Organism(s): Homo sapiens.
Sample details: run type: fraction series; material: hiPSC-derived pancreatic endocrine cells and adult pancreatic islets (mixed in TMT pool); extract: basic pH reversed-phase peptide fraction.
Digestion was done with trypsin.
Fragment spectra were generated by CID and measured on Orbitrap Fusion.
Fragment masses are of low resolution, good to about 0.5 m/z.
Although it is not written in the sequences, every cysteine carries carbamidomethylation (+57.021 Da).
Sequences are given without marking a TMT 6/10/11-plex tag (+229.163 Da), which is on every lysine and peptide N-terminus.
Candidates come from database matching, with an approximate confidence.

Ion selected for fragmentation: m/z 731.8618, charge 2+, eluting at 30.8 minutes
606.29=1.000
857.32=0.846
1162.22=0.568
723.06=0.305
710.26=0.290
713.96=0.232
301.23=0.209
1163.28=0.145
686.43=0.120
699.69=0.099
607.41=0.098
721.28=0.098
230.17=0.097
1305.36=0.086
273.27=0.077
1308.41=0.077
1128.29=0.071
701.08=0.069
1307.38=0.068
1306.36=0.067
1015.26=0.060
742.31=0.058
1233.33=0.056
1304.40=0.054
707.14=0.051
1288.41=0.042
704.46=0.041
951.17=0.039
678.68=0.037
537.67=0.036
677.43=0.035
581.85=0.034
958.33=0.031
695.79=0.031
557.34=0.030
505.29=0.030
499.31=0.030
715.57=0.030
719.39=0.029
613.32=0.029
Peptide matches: {"APNTEDTGLCR": "very strong"}
Modified residues: only the fixed ones | Molecular formula: C56[13C]4H100N17[15N]O22S | Precursor error: +0.4 ppm | Intensity explained: 68% | Bonds covered: 8 of 10 | From protein: AP-5 complex subunit sigma-1 (AP5S1, Q9NUS5) | Protein positions: 12-22 | Taxon: Homo sapiens | Neutral mass: 1461.709 Da | Order not shown by the fragments: P2-N3, L9-C10
Peak labels: 273.27 a1, 301.23 b1, 505.29 y4, 581.85 y10^2+, 606.29 y5, 607.41 y5 M+1, 613.32 b4, 721.28 y6, 723.06 p-H2O^2+, 742.31 b5, 857.32 b6, 951.17 y8, 958.33 b7, 1015.26 b8, 1162.22 y10, 1163.28 y10 M+1, 1288.41 b10